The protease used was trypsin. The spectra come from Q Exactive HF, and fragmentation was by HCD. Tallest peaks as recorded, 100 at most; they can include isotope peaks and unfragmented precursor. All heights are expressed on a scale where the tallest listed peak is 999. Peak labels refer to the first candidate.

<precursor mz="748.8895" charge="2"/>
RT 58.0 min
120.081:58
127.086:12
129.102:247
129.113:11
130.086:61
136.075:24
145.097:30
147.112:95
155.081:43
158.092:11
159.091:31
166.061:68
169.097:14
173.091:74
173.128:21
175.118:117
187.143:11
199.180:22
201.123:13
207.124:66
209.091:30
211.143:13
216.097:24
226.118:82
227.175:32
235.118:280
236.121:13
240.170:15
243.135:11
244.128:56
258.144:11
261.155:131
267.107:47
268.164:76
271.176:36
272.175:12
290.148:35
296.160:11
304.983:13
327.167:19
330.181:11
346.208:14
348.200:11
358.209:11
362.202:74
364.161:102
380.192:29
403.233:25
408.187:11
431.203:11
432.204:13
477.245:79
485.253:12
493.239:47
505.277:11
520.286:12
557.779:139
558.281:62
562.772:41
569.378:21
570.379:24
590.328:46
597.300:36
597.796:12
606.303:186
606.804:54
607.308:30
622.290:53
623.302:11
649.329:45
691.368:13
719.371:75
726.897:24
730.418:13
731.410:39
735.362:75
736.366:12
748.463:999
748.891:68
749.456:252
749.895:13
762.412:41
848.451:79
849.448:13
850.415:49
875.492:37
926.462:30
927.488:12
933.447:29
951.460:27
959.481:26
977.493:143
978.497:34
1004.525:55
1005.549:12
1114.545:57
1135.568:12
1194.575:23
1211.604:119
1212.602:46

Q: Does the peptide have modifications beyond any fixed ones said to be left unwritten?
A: Negative.

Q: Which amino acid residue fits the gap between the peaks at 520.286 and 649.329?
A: Difference 129.043, in line with glutamate (E) (residue mass 129.043).

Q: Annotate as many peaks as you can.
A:
mz,ion
147.11,y1 +K
261.16,y2 +N
362.20,y3 +T
493.24,y4 +M
622.29,y5 +E
735.36,y6 +L
848.45,y7 +I
977.49,y8 +E
1114.55,y9 +H
557.78,y9²⁺
1211.60,y10 +P
606.30,y10²⁺
173.09,b2 +AT
520.29,b5 +LPH
649.33,b6 +E
762.41,b7 +I
875.49,b8 +L
1004.53,b9 +E
1135.57,b10 +M
129.10,y1-H2O
130.09,y1-NH3
244.13,y2-NH3
959.48,y8-H2O
1194.58,y10-NH3
597.30,y10-H2O²⁺
155.08,b2-H2O
268.16,b3-H2O
145.10,a2
748.89,parent²⁺
199.18,int. IL-CO
207.12,int. PH-CO
211.14,int. LP
216.10,int. TN
227.18,int. IL
235.12,int. PH
243.14,int. EI
267.11,int. HE
348.20,int. LPH
364.16,int. PHE
380.19,int. HEI
477.25,int. LPHE
590.33,int. PHEIL
719.37,int. PHEILE
236.12,int. PH 13C
558.28,y9²⁺ 13C
597.80,y10-H2O²⁺ 13C
606.80,y10²⁺ 13C
607.31,y10²⁺ 13C2
736.37,y6 13C
849.45,y7 13C
978.50,y8 13C
1212.60,y10 13C

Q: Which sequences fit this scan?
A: {"ATLPHEILEMTNK": "secure, 99%"}

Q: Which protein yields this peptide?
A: Eukaryotic initiation factor 4A-III (Eif4a3, Q91VC3), residues 219 to 231; number of other genes with the same peptide: 2.